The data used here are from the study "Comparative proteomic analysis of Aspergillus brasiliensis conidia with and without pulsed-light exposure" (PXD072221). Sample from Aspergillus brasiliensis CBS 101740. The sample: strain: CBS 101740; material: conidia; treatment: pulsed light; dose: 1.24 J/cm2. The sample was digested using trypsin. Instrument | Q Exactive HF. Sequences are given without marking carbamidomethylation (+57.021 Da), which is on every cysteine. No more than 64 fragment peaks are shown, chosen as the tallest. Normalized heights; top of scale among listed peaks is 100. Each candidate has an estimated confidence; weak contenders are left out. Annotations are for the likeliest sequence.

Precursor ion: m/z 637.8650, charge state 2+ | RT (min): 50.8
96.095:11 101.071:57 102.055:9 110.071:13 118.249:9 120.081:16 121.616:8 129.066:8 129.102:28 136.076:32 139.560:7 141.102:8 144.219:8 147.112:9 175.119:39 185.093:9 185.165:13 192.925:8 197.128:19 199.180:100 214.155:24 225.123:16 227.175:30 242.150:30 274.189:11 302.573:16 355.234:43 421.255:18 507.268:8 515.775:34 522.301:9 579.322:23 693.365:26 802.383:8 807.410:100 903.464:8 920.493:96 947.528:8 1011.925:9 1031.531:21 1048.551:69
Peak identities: 175.12 -> y1 +R, 274.19 -> y2 +V, 421.26 -> y3 +F, 522.30 -> y4 +T, 579.32 -> y5 +G, 693.37 -> y6 +N, 807.41 -> y7 +N, 920.49 -> y8 +I, 1048.55 -> y9 +Q, 227.18 -> b2 +LL, 355.23 -> b3 +Q, 903.46 -> y8-NH3, 1031.53 -> y9-NH3, 515.78 -> y9-H2O++, 199.18 -> a2, 214.16 -> internal LQ-CO, 242.15 -> internal LQ, 101.07 -> imm(Q), 120.08 -> imm(F)
First choice: LLQINNGTFVR, 0.99
Modified residues: none
Precursor mass error: +0.9 ppm
Cleavages seen: 9 of 10
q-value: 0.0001
Protein match: Ribosomal protein L30 ferredoxin-like fold domain-containing protein (ASPBRDRAFT_24561, A0A1L9UYV3)
Protein positions: 116-126
Observed mass: 1273.715 Da